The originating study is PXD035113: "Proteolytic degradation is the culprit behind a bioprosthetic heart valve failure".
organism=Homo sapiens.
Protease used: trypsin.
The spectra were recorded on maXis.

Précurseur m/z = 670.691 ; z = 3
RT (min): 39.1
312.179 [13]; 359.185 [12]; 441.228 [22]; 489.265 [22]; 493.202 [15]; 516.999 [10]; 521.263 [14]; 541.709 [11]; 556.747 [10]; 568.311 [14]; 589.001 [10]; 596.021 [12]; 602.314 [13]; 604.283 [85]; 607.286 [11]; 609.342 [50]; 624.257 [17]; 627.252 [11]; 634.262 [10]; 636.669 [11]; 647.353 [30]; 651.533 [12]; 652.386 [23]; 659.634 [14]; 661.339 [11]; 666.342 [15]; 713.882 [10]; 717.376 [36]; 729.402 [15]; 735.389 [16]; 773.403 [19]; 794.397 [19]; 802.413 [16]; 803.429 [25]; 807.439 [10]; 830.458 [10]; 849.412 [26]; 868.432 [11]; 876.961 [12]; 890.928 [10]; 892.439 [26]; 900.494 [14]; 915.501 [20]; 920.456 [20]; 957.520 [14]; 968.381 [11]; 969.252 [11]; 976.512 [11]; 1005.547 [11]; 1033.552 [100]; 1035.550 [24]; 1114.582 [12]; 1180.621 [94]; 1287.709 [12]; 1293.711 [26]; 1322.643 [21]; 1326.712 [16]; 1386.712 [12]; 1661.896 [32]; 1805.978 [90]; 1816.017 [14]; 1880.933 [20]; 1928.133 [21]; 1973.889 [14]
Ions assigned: 312.179 [y2] | 441.228 [y3] | 604.283 [y4] | 717.376 [y5] | 359.185 [y5++] | 830.458 [y6] | 489.265 [y7++] | 803.429 [y12++] | 1805.978 [y14] | 773.403 [b6] | 920.456 [b7] | 1033.552 [b8] | 1180.621 [b9] | 1293.711 [b10] | 647.353 [b10++]
Assignment: (cam)-FTVDRPFLFLIYEHR
Confidence: 70%